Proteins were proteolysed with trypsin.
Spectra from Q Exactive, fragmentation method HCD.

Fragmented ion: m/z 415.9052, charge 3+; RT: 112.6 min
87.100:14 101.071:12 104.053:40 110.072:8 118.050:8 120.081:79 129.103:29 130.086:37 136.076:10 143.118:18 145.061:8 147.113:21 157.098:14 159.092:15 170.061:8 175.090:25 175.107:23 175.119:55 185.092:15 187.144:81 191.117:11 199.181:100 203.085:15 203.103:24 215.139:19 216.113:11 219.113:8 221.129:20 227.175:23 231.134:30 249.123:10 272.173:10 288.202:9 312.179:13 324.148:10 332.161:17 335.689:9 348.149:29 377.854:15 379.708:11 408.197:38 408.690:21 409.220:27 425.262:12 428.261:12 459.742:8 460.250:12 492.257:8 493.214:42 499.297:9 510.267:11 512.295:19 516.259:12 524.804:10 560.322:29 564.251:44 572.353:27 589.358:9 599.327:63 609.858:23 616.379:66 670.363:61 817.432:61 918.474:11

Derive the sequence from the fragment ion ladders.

Precursor (3+) at m/z 415.9052: neutral mass 1244.694 Da.

Series: y; read from: C-terminus; start: water plus a proton (19.018):
y1 175.119: +156.101 = R
y2 312.179: +137.060 = H
y3 425.262: +113.083 = L/I
y4 512.295: +87.033 = S
y5 599.327: +87.032 = S
y6 670.363: +71.036 = A
y7 817.432: +147.069 = F
y8 918.474: +101.042 = T
Delta mass, final y ion to intact peptide (MH+): 327.23 = an unresolved gap

From these steps alone: <gap 327.23>TFASSLHR. Read L as L or I.

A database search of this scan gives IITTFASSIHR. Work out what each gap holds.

IIT accounts for the 327.23 gap (calc. 327.216).
The whole peptide comes to 1244.688 Da, against 1244.694 measured.

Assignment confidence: near certain, 99%
Matched peaks: {"175.12": "y1", "312.18": "y2", "425.26": "y3", "512.30": "y4", "599.33": "y5", "670.36": "y6", "335.69": "y6 2+", "817.43": "y7", "409.22": "y7 2+", "918.47": "y8", "459.74": "y8 2+", "510.27": "y9 2+", "227.18": "b2", "199.18": "a2", "110.07": "Imm-H", "120.08": "Imm-F"}